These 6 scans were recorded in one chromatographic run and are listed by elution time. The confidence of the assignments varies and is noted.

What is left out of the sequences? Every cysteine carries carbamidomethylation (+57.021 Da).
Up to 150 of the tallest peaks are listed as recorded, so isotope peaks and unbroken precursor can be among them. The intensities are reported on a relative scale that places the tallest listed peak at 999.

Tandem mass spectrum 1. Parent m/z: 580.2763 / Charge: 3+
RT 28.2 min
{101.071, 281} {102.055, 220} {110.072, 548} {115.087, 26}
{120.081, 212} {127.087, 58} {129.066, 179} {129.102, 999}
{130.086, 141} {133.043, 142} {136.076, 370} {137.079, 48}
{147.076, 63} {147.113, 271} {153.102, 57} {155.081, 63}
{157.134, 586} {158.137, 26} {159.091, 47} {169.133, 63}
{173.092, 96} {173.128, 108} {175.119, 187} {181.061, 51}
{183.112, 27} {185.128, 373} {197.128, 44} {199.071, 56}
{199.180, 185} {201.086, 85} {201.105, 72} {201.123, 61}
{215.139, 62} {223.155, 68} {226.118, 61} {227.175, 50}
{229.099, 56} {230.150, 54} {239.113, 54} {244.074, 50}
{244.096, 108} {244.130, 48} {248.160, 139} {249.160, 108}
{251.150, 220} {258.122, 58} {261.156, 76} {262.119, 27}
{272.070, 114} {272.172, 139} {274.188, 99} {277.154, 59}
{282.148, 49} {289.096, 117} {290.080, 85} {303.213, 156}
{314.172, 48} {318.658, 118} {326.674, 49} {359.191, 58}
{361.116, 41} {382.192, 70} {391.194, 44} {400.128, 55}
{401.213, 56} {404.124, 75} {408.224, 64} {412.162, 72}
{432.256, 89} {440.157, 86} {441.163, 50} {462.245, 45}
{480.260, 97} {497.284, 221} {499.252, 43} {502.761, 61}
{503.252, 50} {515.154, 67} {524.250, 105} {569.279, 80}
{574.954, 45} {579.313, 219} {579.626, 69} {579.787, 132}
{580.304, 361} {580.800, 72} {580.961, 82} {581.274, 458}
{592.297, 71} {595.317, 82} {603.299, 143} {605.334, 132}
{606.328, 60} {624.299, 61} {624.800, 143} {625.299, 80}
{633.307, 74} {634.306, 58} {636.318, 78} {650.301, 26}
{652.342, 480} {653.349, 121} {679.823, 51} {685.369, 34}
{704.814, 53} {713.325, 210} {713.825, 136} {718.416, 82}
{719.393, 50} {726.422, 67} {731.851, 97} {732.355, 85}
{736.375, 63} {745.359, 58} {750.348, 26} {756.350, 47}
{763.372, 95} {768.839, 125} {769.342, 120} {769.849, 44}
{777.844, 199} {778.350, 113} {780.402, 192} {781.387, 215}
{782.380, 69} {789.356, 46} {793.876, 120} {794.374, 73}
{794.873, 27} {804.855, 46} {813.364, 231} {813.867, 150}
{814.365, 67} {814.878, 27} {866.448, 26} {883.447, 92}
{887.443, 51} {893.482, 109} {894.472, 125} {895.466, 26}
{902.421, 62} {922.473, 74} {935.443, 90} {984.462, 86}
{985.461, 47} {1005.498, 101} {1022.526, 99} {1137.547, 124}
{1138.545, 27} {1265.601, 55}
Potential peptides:
- LAECQDQLQ[Deamidated]GYERK, likely
- LAECQDQ[Deamidated]LQGYERK, unlikely
Interpreted peaks for the leading candidate: 129.102 is y1-H2O; 157.134 is a2; 652.342 is y5; 185.128 is b2; 136.076 is immonium Y; 101.071 is immonium Q; 147.113 is y1; 813.364 is y13++; 102.055 is immonium E; 781.387 is y6; 713.325 is y11++; 777.844 is y12++; 303.213 is y2; 813.867 is y13++ M+1; 624.800 is y10-NH3++; 133.043 is immonium C(cam); 130.086 is y1-NH3; 713.825 is y11++ M+1; 894.472 is y7; 768.839 is y12-H2O++; 1137.547 is y9; 653.349 is y5 M+1; 769.342 is y12-H2O++ M+1; 778.350 is y12++ M+1; 1005.498 is y8-NH3; 1022.526 is y8; 763.372 is y6-H2O; 432.256 is y3; 595.317 is y4; 569.279 is y9++; 625.299 is y10-NH3++ M+1; 404.124 is int. CQD; 633.307 is y10++; 382.192 is y6-H2O++; 814.365 is y13++ M+2; 624.299 is y10-H2O++; 502.761 is y8-H2O++; 1265.601 is y10; 704.814 is y11-NH3++; 503.252 is y8-NH3++; 326.674 is y5++; 137.079 is immonium Y M+1; 314.172 is b3; 804.855 is y13-NH3++; 391.194 is y6++; 769.849 is y12-H2O++ M+2; 361.116 is int. AEC; 1138.545 is y9 M+1; 158.137 is a2 M+1

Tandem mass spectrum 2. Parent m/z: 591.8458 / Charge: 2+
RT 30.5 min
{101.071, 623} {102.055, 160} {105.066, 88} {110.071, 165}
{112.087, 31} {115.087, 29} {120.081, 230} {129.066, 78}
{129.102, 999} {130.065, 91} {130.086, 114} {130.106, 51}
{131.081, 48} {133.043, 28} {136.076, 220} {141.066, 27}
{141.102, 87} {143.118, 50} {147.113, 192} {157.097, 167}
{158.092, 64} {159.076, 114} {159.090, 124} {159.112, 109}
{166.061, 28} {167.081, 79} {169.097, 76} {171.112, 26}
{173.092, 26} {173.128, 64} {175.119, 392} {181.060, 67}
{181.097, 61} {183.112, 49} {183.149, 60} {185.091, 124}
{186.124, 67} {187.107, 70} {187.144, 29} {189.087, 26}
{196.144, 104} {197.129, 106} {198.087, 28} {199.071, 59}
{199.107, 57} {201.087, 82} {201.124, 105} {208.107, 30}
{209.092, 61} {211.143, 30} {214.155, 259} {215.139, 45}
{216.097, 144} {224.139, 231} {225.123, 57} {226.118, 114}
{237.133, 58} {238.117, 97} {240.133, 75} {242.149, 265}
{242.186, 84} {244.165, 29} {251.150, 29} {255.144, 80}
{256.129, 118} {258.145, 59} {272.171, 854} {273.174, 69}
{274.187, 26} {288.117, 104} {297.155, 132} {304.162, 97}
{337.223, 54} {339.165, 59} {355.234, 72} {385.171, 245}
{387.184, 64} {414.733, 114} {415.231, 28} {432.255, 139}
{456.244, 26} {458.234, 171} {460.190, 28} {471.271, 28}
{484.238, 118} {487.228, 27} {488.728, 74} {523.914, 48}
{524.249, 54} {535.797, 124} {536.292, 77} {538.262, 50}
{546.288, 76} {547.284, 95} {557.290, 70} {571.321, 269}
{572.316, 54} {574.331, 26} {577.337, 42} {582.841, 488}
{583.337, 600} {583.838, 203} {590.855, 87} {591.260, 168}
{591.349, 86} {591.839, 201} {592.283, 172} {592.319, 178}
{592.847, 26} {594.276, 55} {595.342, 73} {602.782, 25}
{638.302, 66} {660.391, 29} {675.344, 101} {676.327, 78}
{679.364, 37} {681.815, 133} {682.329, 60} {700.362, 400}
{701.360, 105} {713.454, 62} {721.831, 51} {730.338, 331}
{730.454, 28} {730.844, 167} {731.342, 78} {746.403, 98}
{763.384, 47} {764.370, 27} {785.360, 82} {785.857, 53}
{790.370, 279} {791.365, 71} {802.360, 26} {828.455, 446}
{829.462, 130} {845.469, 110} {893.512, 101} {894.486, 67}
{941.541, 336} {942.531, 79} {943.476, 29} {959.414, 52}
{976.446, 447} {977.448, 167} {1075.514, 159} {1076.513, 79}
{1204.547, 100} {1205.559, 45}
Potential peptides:
- QLIKEIGEPR, confident
PTMs: none
Molecular formula: C52H91N15O16
Interpreted peaks: 272.171 is y2; 101.071 is a1; 583.337 is prec-NH3++; 582.841 is prec-H2O++; 828.455 is y7; 700.362 is y6; 175.119 is y1; 941.541 is y8; 571.321 is y5; 242.149 is b2; 214.155 is a2; 224.139 is b2-H2O; 583.838 is prec-NH3++ M+1; 458.234 is y4; 102.055 is immonium E; 829.462 is y7 M+1; 414.733 is y7++; 701.360 is y6 M+1; 893.512 is b8-H2O; 255.144 is y2-NH3; 595.342 is b5-NH3; 355.234 is b3; 273.174 is y2 M+1; 894.486 is b8-NH3; 158.092 is y1-NH3; 225.123 is b2-NH3; 337.223 is b3-H2O; 112.087 is immonium R-NH3; 471.271 is y8++; 415.231 is y7++ M+1

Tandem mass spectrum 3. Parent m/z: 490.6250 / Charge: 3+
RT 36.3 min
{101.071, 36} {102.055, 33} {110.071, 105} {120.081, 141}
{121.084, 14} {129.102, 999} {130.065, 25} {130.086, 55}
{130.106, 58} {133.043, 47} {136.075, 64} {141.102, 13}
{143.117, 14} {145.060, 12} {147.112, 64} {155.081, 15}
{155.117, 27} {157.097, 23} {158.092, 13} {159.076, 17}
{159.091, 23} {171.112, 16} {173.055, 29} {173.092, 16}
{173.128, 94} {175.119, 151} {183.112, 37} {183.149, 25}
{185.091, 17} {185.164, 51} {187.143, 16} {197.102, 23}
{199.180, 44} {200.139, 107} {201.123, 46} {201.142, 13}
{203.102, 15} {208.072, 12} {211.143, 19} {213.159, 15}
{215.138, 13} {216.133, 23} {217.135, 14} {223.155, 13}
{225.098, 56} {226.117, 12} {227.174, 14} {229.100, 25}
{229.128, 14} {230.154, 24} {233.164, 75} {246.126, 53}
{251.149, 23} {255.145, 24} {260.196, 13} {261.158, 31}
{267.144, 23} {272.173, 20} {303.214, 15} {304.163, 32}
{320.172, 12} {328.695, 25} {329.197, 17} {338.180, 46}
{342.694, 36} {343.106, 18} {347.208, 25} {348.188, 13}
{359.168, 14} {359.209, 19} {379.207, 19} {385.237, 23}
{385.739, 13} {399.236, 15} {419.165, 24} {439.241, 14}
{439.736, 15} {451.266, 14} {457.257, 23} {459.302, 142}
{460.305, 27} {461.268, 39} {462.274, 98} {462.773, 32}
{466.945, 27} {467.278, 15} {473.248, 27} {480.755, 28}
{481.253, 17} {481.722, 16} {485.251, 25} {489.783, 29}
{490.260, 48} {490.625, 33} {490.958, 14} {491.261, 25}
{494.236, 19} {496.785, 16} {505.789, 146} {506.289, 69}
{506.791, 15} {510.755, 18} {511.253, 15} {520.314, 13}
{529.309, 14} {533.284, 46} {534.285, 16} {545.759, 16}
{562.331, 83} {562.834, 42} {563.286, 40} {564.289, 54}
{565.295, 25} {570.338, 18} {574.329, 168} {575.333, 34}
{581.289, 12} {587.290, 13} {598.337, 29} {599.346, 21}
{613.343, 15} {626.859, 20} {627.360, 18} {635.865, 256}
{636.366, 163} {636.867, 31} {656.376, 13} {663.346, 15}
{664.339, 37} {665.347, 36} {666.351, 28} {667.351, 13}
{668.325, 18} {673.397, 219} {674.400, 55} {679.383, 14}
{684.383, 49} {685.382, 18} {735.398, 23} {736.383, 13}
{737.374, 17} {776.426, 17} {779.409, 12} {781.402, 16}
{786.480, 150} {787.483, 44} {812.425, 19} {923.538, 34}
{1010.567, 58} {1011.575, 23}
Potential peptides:
- AKFLSHLVDGVKR, confident
PTMs: none
Molecular formula: C67H112N20O17
Interpreted peaks: 129.102 is int. GV-CO; 635.865 is y11++; 673.397 is y6; 574.329 is y5; 636.366 is y11++ M+1; 175.119 is y1; 786.480 is y7; 505.789 is y9++; 459.302 is y4; 120.081 is immonium F; 200.139 is b2; 110.071 is immonium H; 462.274 is y8++; 173.128 is int. LS-CO; 562.331 is y10++; 233.164 is int. FL-CO; 506.289 is y9++ M+1; 130.106 is int. GV-CO M+1; 1010.567 is y9; 225.098 is int. SH; 674.400 is y6 M+1; 185.164 is int. LV-CO; 684.383 is b6; 201.123 is int. LS; 338.180 is int. LSH; 787.483 is y7 M+1; 562.834 is y10++ M+1; 183.112 is b2-NH3; 342.694 is b6++; 923.538 is y8; 575.333 is y5 M+1; 490.625 is prec+++; 462.773 is y8++ M+1; 261.158 is int. FL; 636.867 is y11++ M+2; 173.055 is int. DG; 460.305 is y4 M+1; 466.945 is y12+++; 485.251 is int. FLSH; 347.208 is b3; 230.154 is y4++; 197.102 is int. SH-CO; 1011.575 is y9 M+1; 157.097 is int. GV; 251.149 is int. HL; 626.859 is y11-H2O++; 685.382 is b6 M+1; 627.360 is y11-H2O++ M+1; 496.785 is y9-H2O++; 399.236 is b7++; 213.159 is int. LV; 303.214 is y2; 506.791 is y9++ M+2; 467.278 is y12+++ M+1; 121.084 is immonium F M+1; 490.958 is prec+++ M+1; 529.309 is b5-H2O; 451.266 is int. LSHL; 223.155 is int. HL-CO; 348.188 is int. FLS; 158.092 is y1-NH3; 201.142 is b2 M+1; 656.376 is y6-NH3; 320.172 is int. LSH-H2O; 145.060 is int. DG-CO

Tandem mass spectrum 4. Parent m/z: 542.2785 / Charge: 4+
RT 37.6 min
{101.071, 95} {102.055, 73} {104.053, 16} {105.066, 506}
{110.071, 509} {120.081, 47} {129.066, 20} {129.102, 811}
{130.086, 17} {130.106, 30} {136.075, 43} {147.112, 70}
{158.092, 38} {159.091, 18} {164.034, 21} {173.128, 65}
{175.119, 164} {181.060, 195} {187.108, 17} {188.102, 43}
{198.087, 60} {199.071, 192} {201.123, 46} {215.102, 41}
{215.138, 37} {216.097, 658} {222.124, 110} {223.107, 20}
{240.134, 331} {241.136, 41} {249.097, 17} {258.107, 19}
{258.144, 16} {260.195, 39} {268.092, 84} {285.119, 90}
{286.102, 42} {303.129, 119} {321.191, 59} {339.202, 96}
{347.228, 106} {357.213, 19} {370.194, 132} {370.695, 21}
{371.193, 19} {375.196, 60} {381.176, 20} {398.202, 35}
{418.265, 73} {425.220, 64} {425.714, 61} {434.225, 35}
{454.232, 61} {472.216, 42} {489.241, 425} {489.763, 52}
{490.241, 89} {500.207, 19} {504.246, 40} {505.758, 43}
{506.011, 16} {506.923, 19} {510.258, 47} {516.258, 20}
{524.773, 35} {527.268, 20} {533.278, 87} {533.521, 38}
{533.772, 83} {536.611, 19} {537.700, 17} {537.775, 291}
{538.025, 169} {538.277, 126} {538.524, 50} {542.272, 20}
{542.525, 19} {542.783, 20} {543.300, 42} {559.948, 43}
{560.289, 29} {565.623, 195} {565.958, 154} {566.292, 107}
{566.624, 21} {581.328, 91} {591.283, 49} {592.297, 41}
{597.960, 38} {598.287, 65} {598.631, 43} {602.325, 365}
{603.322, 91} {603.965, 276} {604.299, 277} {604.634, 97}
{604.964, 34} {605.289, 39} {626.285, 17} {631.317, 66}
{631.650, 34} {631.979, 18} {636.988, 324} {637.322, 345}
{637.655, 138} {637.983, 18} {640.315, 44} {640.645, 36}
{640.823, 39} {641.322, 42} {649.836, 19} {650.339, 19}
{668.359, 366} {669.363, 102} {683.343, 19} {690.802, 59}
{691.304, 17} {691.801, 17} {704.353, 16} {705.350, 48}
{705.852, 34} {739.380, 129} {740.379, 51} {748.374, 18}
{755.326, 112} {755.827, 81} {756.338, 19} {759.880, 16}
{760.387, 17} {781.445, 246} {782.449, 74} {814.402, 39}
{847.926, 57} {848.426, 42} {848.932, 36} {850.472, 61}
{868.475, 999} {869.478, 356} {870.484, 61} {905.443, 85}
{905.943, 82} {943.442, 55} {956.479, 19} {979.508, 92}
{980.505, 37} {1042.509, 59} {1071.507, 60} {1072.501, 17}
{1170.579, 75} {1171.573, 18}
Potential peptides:
- EKVDSLNREVEQHLNAER, confident
PTMs: none
Molecular formula: C89H148N30O33
Interpreted peaks: 110.071 is immonium H; 489.241 is y4; 602.325 is y5; 637.322 is y16+++ M+1; 240.134 is b2-H2O; 636.988 is y16+++; 537.775 is prec-H2O++++; 604.299 is y15+++ M+1; 603.965 is y15+++; 565.623 is y14+++; 538.025 is prec-NH3++++; 175.119 is y1; 565.958 is y14+++ M+1; 637.655 is y16+++ M+2; 370.194 is y6++; 739.380 is y6; 538.277 is prec-NH3++++ M+1; 566.292 is y14+++ M+2; 604.634 is y15+++ M+2; 339.202 is b3-H2O; 101.071 is immonium Q; 603.322 is y5 M+1; 490.241 is y4 M+1; 905.443 is y15++; 905.943 is y15++ M+1; 102.055 is a1; 425.220 is y7-H2O++; 454.232 is b4-H2O; 425.714 is y7-NH3++; 375.196 is y3; 847.926 is y14++; 740.379 is y6 M+1; 538.524 is prec-NH3++++ M+2; 705.350 is b12-H2O++; 188.102 is y3++; 472.216 is y4-NH3; 848.426 is y14++ M+1; 241.136 is b2-H2O M+1; 158.092 is y1-NH3; 848.932 is y14++ M+2; 434.225 is y7++; 705.852 is b12-H2O++ M+1; 604.964 is y15+++ M+3; 566.624 is y14+++ M+3; 370.695 is y6++ M+1; 527.268 is b9-H2O++; 536.611 is y13+++; 371.193 is y6++ M+2; 357.213 is b3; 258.144 is b2

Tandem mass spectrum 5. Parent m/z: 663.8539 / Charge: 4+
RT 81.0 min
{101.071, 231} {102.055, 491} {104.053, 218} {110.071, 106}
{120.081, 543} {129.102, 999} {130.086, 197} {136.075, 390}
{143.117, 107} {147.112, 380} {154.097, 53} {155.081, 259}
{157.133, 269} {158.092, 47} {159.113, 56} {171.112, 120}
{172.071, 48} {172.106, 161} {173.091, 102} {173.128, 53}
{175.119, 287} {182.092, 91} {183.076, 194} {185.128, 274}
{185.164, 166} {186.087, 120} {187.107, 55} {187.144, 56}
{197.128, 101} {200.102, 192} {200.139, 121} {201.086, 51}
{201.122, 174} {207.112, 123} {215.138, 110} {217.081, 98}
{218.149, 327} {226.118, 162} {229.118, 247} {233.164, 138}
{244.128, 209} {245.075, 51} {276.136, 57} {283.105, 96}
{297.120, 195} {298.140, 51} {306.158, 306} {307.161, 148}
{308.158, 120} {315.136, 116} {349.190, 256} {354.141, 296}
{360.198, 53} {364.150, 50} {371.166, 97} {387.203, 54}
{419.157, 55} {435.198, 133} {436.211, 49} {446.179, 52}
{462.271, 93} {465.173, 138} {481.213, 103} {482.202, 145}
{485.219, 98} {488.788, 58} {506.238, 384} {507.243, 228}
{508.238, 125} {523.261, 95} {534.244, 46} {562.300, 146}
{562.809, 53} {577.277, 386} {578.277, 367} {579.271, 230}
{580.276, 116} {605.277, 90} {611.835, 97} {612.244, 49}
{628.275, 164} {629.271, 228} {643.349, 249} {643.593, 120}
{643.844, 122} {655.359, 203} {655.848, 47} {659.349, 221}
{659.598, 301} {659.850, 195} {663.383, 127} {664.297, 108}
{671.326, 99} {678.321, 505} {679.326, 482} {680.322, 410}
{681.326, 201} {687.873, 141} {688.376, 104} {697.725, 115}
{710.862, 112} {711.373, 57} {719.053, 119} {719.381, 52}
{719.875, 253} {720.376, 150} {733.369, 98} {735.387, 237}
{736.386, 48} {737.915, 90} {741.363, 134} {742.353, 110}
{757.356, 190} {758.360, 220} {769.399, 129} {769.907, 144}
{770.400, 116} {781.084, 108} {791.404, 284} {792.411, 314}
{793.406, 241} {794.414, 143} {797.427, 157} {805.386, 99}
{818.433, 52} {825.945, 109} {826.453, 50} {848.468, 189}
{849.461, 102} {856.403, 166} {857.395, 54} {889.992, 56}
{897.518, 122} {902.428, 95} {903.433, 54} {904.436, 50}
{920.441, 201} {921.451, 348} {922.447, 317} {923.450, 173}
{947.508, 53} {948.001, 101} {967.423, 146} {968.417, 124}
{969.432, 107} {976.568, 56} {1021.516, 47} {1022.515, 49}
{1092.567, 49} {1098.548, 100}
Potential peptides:
- QANGQFIDKLVESVM[Oxidation]KLCLIMAK, confident
PTMs: oxidation on M15
Molecular formula: C116H198N30O34S3
Interpreted peaks: 129.102 is y1-H2O; 120.081 is immonium F; 102.055 is immonium E; 147.112 is y1; 218.149 is y2; 659.598 is prec-NH3++++; 354.141 is b4-NH3; 349.190 is y3; 719.875 is y12++; 735.387 is y6; 101.071 is a1; 629.271 is b6-NH3; 659.349 is prec-H2O++++; 104.053 is immonium M; 655.359 is y11++; 130.086 is y1-NH3; 297.120 is b3-NH3; 659.850 is prec-NH3++++ M+1; 183.076 is b2-NH3; 200.102 is b2; 848.468 is y7; 201.122 is y2-NH3; 856.403 is b8-H2O; 628.275 is b6-H2O; 172.106 is a2; 720.376 is y12++ M+1; 562.300 is y9++; 482.202 is b5-NH3; 769.907 is y13++ M+1; 687.873 is y12-CH4SO++; 741.363 is b7-H2O; 769.399 is y13++; 200.139 is y2-H2O; 710.862 is y12-H2O++; 742.353 is b7-NH3; 825.945 is y14++; 688.376 is y12-CH4SO++ M+1; 481.213 is b5-H2O; 1098.548 is b10-NH3; 371.166 is b4; 611.835 is y10++; 462.271 is y4; 182.092 is b2-H2O; 488.788 is y8++; 711.373 is y12-NH3++; 976.568 is y8; 889.992 is y15++; 387.203 is int. LCL; 947.508 is y16++; 818.433 is y21+++; 826.453 is y14++ M+1; 736.386 is y6 M+1

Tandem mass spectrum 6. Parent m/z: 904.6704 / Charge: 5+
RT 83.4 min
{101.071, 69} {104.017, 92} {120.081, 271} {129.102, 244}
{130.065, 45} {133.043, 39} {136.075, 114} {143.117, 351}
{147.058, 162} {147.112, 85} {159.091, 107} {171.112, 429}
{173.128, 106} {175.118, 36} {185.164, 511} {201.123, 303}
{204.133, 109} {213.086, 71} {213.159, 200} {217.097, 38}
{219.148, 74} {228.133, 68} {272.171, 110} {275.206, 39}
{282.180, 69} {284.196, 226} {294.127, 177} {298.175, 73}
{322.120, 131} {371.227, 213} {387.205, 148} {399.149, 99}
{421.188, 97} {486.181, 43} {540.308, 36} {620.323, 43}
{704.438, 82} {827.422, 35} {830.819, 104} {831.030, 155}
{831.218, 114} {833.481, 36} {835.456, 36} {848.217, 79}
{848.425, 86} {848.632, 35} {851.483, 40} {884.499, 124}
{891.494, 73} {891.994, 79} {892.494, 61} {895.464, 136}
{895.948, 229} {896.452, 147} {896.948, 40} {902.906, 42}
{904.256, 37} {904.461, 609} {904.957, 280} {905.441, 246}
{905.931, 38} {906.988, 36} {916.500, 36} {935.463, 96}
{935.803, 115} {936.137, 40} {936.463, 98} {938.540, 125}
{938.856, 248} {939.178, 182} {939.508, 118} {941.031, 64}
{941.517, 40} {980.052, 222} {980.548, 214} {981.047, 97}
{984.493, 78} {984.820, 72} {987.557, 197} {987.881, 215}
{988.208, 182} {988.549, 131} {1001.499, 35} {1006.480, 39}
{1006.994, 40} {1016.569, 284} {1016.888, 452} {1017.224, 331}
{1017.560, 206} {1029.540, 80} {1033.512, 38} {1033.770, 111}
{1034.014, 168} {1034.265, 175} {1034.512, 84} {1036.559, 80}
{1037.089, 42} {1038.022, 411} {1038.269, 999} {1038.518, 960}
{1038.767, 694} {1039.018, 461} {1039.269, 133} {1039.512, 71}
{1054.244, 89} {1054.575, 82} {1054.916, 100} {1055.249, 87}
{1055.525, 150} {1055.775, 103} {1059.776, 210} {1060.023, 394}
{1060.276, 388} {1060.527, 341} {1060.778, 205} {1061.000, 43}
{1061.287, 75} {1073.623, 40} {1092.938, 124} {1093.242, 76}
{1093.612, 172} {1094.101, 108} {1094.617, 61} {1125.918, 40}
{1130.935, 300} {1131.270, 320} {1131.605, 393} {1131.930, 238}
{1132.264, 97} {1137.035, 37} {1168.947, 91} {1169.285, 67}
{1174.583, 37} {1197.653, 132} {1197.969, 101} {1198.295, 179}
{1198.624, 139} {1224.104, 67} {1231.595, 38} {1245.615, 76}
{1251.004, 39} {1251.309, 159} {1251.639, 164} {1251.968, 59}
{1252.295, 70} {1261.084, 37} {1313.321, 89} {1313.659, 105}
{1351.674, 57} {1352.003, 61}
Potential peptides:
- AVISPDGECSIDDLSFYVNRLSSLVIQMAHKEIKEKLEGK, probable
PTMs: only the fixed ones
Molecular formula: C198H324N52O64S2
Interpreted peaks: 171.112 is b2; 1131.605 is y29+++ M+2; 143.117 is a2; 1131.270 is y29+++ M+1; 1130.935 is y29+++; 1016.569 is y26+++; 120.081 is immonium F; 129.102 is y1-H2O; 1131.930 is y29+++ M+3; 284.196 is b3; 371.227 is b4; 987.557 is y25+++; 1197.653 is y31+++; 938.540 is y24+++; 136.075 is immonium Y; 204.133 is y2; 1054.916 is y27+++ M+2; 399.149 is int. PDGE; 1054.244 is y27+++; 1055.249 is y27+++ M+3; 147.112 is y1; 1054.575 is y27+++ M+1; 891.994 is y15++ M+1; 891.494 is y15++; 298.175 is int. ISP; 101.071 is immonium Q; 941.031 is y16++; 892.494 is y15++ M+2; 1073.623 is y9; 133.043 is immonium C(cam); 1251.004 is y32+++

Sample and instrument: In terms of species, the sample is from Homo sapiens. Part of the Human Proteome Project chromosome-centric effort to find missing proteins in ejaculated human spermatozoa. Sperm proteins were fractionated and analysed by shotgun LC-MS/MS, with candidate missing proteins validated by targeted LC-SRM and antibody-based methods. The sample: material: ejaculated spermatozoa. Protease used: trypsin. The peptide ions were fragmented by HCD.